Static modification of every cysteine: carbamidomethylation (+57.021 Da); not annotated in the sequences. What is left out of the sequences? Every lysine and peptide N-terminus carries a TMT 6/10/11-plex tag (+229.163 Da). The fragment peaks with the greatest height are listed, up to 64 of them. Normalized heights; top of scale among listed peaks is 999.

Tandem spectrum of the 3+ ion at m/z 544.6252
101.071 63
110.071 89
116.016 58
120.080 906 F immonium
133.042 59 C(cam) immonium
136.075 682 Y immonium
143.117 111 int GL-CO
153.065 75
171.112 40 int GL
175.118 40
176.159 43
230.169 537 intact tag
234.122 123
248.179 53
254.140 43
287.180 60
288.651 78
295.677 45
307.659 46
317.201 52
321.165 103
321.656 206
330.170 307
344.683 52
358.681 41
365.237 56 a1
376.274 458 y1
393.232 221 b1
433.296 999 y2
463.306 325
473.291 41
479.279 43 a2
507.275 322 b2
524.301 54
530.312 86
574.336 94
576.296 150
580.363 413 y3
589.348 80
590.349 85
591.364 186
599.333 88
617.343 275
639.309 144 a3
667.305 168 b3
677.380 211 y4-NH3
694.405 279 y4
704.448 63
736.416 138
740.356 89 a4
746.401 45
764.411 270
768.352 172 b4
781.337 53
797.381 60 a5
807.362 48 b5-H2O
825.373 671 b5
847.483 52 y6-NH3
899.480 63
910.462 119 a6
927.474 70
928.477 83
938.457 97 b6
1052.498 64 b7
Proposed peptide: YNCTGLNFGK (99%)
Mods: only the fixed ones
Elemental formula: C67[13C]8H116N16[15N]2O20S
Theoretical neutral mass: 1630.8543 Da
Precursor mass error: -0.3 ppm
Intensity explained: 65%
Bonds covered: 9 of 9
Protein's organism: Homo sapiens
Likely co-fragmented peptide: SVGGSFYLQSK, charge 3, m/z 544.31; its peaks: y2 463.306, b3 473.291, b4 530.312, y3 591.364, b5 617.343, y4 704.448, b6 764.411, b7 927.474

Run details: Sample organism: Homo sapiens. Sample conditions: strain: A549; material: cells; time: 3 days after transfection; medium: DMEM with 10% fetal calf serum; mixed conditions: siControl and siKMT9alpha knock-down, 4 replicates each. enzyme=trypsin. The instrument in this experiment was Q Exactive; ions were fragmented by HCD.